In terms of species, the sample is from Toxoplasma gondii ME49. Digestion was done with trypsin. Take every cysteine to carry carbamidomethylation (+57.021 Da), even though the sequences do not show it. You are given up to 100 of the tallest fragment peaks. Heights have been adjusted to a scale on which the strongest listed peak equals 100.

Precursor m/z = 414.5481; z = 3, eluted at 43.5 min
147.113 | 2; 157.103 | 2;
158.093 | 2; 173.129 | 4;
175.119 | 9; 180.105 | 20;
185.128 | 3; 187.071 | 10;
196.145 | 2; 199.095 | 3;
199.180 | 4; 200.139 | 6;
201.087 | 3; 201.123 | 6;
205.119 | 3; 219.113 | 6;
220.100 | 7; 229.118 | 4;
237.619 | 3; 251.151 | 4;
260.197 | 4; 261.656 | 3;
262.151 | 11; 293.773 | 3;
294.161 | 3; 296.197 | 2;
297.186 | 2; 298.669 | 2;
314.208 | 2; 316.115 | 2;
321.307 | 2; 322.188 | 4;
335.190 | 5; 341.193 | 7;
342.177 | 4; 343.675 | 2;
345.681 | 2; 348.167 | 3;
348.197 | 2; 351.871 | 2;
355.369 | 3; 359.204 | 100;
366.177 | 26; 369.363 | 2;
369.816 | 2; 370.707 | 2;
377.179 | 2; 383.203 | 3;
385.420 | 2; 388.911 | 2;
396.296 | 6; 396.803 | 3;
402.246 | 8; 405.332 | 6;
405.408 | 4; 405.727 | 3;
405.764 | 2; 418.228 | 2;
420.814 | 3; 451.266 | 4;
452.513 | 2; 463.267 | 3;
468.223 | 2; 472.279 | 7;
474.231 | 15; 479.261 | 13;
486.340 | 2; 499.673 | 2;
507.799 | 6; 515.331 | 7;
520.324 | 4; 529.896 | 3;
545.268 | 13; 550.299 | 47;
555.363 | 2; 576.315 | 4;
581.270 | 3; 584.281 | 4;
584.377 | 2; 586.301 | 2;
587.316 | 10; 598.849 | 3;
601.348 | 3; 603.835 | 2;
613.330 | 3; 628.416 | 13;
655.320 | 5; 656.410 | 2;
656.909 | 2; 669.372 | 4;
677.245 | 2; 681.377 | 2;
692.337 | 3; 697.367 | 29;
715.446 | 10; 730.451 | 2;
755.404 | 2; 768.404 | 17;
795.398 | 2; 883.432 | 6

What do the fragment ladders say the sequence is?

Taking the precursor at m/z 414.5481 with its charge of 3+, we get a neutral mass of 1240.622 Da.

y series, read from the C-terminus, beginning at water plus a proton (19.018):
y1 175.119: +156.101 = R
y2 262.151: +87.032 = S
y3 359.204: +97.053 = P
y4 474.231: +115.027 = D
y5 545.268: +71.037 = A
y6 692.337: +147.069 = F
What is left from the last y ion to MH+: 549.29 = residues not identified by this step

Starting from a proton (1.007), the b series reads from the N-terminus:
b2 229.118: +228.111 = a gap (could be D + L/I, or E + V, or M + P, in either order)
b3 366.177: +137.059 = H
b4 479.261: +113.084 = L/I
b5 550.299: +71.038 = A
b6 697.367: +147.068 = F
b7 768.404: +71.037 = A
b8 883.432: +115.028 = D
Delta (MH+ - H2O - last b): 340.19 = residues not identified by this step

Sequence with mass gaps: <228.111>HLAFADPSR. Mass does not tell L from I, so L stands for either.

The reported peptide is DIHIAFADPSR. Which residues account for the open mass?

228.111 Da is DI, whose residues add up to 228.111.
The whole peptide comes to 1240.620 Da, against 1240.622 measured.

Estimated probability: 99%
Annotation:
- 158.09: y1-NH3
- 175.12: y1
- 180.11: y3²⁺
- 185.13: int. IA
- 187.07: int. AD
- 201.12: a2
- 219.11: int. AF
- 229.12: b2
- 237.62: y4²⁺
- 251.15: int. IH
- 262.15: y2
- 322.19: int. HIA
- 341.19: y3-H2O
- 342.18: y3-NH3
- 348.17: b3-H2O
- 359.20: y3
- 366.18: b3
- 451.27: a4
- 474.23: y4
- 479.26: b4
- 545.27: y5
- 550.30: b5
- 669.37: a6
- 692.34: y6
- 697.37: b6
- 768.40: b7
- 883.43: b8